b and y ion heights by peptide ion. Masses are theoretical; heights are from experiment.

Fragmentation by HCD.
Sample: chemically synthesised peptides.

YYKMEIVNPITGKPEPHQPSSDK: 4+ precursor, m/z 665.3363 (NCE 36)
  533.2566, 100 "y5"
  1121.5222, 82 "y10"
  895.4268, 58 "y8"
  704.3468, 47 "y13^2"
  828.3961, 39 "b6"
  448.2170, 35 "y8^2"
  809.4152, 31 "y15^2"
  561.2647, 23 "y10^2"
  1041.5073, 22 "b8"
  147.1128, 21 "y1"
  927.4645, 19 "b7"
  586.2694, 14 "b4"
  705.3603, 13 "b12^2"
  539.9459, 12 "y15^3"
  625.3122, 12 "y11^2"
  653.8229, 12 "y12^2"
  661.3151, 12 "y6"
  327.1339, 10 "b2"
  349.1718, 10 "y3"
  436.2038, 10 "y4"
  455.2289, 10 "b3"
  1024.4694, 9 "y9"
  262.1397, 8 "y2"
  399.6907, 7 "y7^2"
  521.2573, 6 "b8^2"
  760.8888, 6 "y14^2"
  866.4366, 6 "y16^2"
  882.4554, 6 "b15^2"
  331.1612, 5 "y6^2"
  1138.5602, 5 "b9"
  1407.6863, 5 "y13"

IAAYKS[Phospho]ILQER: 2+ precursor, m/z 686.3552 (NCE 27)
  594.2946, 100 "y9^2"
  629.8132, 79 "y10^2"
  545.3042, 78 "y4"
  825.3866, 58 "y6"
  256.1656, 56 "b3"
  185.1284, 40 "b2"
  558.7761, 39 "y8^2"
  432.2201, 38 "y3"
  658.3882, 26 "y5"
  175.1190, 25 "y1"
  953.4816, 24 "y7"
  304.1616, 23 "y2"
  419.2289, 23 "b4"
  1116.5449, 20 "y8"
  1187.5820, 17 "y9"
  477.2444, 16 "y7^2"
  547.3239, 14 "b5"
  940.4904, 14 "b8"

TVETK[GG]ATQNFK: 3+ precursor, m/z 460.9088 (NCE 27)
  708.3675, 100 "y6"
  201.1234, 82 "b2"
  637.3304, 82 "y5"
  526.2802, 45 "y8^2"
  475.7563, 33 "y7^2"
  590.8015, 33 "y9^2"
  536.2827, 30 "y4"
  544.2725, 27 "b9^2"
  408.2242, 26 "y3"
  294.1812, 17 "y2"
  147.1128, 15 "y1"
  640.3357, 14 "y10^2"
  950.5054, 14 "y7"
  330.1660, 8 "b3"
  319.1689, 4 "y5^2"
  487.2511, 3 "b8^2"
  1051.5531, 3 "y8"
  337.1794, 2 "b5^2"
  423.2218, 2 "b7^2"
  431.2137, 2 "b4"
  354.6874, 1 "y6^2"
  372.6980, 1 "b6^2"
  973.4949, 1 "b8"

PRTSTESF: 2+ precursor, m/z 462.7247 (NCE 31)
  166.0863, 100 "y1"
  672.3311, 92 "b6"
  253.1183, 45 "y2"
  759.3632, 35 "b7"
  543.2885, 27 "b5"
  254.1611, 9 "b2"
  442.2408, 7 "b4"
  380.1852, 6 "b7^2"
  336.6692, 5 "b6^2"

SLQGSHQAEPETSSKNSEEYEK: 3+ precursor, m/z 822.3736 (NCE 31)
  938.4326, 100 "b9"
  764.3441, 85 "y13^2"
  147.1128, 44 "y1"
  898.3788, 44 "y7"
  651.2964, 41 "y11^2"
  1068.9695, 37 "y19^2"
  738.3529, 30 "b7"
  201.1234, 26 "b2"
  439.2187, 26 "y3"
  809.3900, 26 "b8"
  276.1554, 22 "y2"
  996.9427, 22 "y17^2"
  1527.6809, 22 "y13"
  784.3359, 19 "y6"
  864.3840, 19 "y15^2"
  1113.5059, 19 "y9"
  1164.5280, 19 "b11"
  1200.5378, 19 "y10"
  568.2613, 15 "y4"
  600.7726, 15 "y10^2"
  1026.4739, 15 "y8"
  1301.5856, 15 "y11"
  329.1819, 11 "b3"
  513.7405, 11 "y8^2"
  928.4133, 11 "y16^2"
  1013.9510, 11 "b19^2"
  518.2463, 7 "b10^2"
  557.2566, 7 "y9^2"
  633.2914, 7 "b12^2"
  697.3039, 7 "y5"
  720.3235, 7 "b14^2"
  828.8654, 7 "y14^2"
  949.4297, 7 "b18^2"
  1040.4587, 7 "y18^2"
  1095.4827, 7 "b20^2"
  1132.9988, 7 "y20^2"
  1160.0040, 7 "b21^2"
  469.7200, 4 "b9^2"
  841.3925, 4 "b16^2"
  1265.5757, 4 "b12"
  1430.6282, 4 "y12"
  1439.6398, 4 "b14"

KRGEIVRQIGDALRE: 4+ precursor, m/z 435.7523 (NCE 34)
  488.2827, 100 "y4"
  417.2456, 85 "y3"
  603.3097, 66 "y5"
  484.2934, 55 "b8^2"
  626.8597, 53 "b11^2"
  660.3311, 50 "y6"
  304.1616, 43 "y2"
  578.8253, 41 "y10^2"
  420.2641, 30 "b7^2"
  529.2911, 23 "y9^2"
  418.2422, 22 "b11^3"
  569.3462, 21 "b10^2"
  323.1980, 13 "b8^3"
  537.9691, 12 "y14^3"
  471.2674, 11 "b4"
  635.3673, 9 "y11^2"
  540.8354, 8 "b9^2"
  244.6450, 5 "y4^2"
  662.3782, 5 "b12^2"
  148.0604, 4 "y1"
  584.3515, 4 "b5"
  209.1264, 3 "y3^2"
  379.8999, 3 "b10^3"
  236.1373, 2 "b4^2"
  280.5118, 2 "b7^3"
  683.4199, 2 "b6"
  728.3994, 2 "y13^2"
  773.4152, 2 "y7"
  285.2033, 1 "b2"
  292.6794, 1 "b5^2"
  342.2248, 1 "b3"
  699.8886, 1 "y12^2"
  901.4738, 1 "y8"

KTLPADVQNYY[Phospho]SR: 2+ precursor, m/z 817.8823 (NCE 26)
  1292.5308, 100 "y10"
  646.7690, 51 "y10^2"
  703.3110, 45 "y11^2"
  343.2340, 33 "b3"
  1009.4139, 29 "y7"
  626.3508, 22 "b6"
  782.2869, 12 "y5"
  1124.4408, 11 "y8"
  1405.6147, 9 "y11"
  753.8348, 8 "y12^2"
  1195.4779, 8 "y9"
  1506.6625, 8 "y12"
  505.1806, 7 "y3"
  725.4192, 7 "b7"
  230.1499, 6 "b2"
  910.3455, 6 "y6"
  668.2440, 5 "y4"
  511.3239, 4 "b5"
  853.4778, 4 "b8"
  1130.5841, 4 "b10"
  175.1190, 3 "y1"
  262.1510, 3 "y2"
  967.5208, 2 "b9"

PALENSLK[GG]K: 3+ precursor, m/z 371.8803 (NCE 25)
  389.2507, 100 "y2"
  411.2238, 88 "b4"
  169.0972, 71 "b2"
  282.1812, 53 "b3"
  525.2667, 51 "b5"
  502.3347, 40 "y3"
  612.2988, 37 "b6"
  147.1128, 30 "y1"
  589.3668, 29 "y4"
  832.4523, 22 "y6"
  703.4097, 16 "y5"
  725.3828, 8 "b7"
  473.2718, 7 "y7^2"
  295.1870, 6 "y4^2"
  508.7904, 4 "y8^2"

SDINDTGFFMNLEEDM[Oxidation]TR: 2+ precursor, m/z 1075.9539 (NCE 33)
  1301.5500, 100 "y10"
  1023.4412, 96 "y8"
  1154.4817, 91 "y9"
  796.3141, 87 "y6"
  909.3982, 60 "y7"
  667.2715, 53 "y5"
  1505.6399, 48 "y12"
  538.2290, 38 "y4"
  423.2020, 36 "y3"
  316.1503, 29 "b3"
  203.0663, 26 "b2"
  175.1190, 25 "y1"
  545.2202, 25 "b5"
  1448.6184, 21 "y11"
  276.1666, 20 "y2"
  1606.6876, 18 "y13"
  430.1932, 15 "b4"
  703.2893, 15 "b7"
  646.2679, 13 "b6"
  850.3577, 8 "b8"
  997.4261, 5 "b9"

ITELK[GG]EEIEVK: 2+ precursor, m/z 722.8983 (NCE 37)
  746.3931, 100 "y6"
  246.1812, 92 "y2"
  147.1128, 83 "y1"
  988.5309, 76 "y7"
  215.1390, 73 "b2"
  617.3505, 43 "y5"
  488.3079, 41 "y4"
  1101.6150, 40 "y8"
  344.1816, 38 "b3"
  375.2238, 37 "y3"
  1230.6576, 26 "y9"
  551.3112, 19 "y8^2"
  1331.7053, 17 "y10"
  494.7691, 10 "y7^2"
  699.4036, 9 "b5"
  957.4888, 9 "b7"
  457.2657, 8 "b4"
  828.4462, 7 "b6"

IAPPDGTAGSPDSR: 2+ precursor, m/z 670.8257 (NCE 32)
  578.7651, 100 "y12^2"
  262.1510, 19 "y2"
  530.2387, 8 "y11^2"
  1059.4701, 6 "y11"
  618.2842, 3 "y6"
  847.3904, 3 "y9"
  185.1284, 2 "b2"
  689.3213, 2 "y7"
  962.4174, 2 "y10"
  1156.5229, 2 "y12"

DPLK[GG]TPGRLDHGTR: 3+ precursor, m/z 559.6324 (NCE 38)
  470.2470, 100 "y4"
  676.3631, 90 "y11^2"
  555.2941, 70 "y10^2"
  504.7703, 54 "y9^2"
  732.9052, 52 "y12^2"
  213.0870, 27 "b2"
  175.1190, 20 "y1"
  781.4315, 15 "y13^2"
  326.1711, 9 "b3"
  698.3580, 7 "y6"
  333.1881, 6 "y3"
  456.2439, 4 "y8^2"
  585.2739, 4 "y5"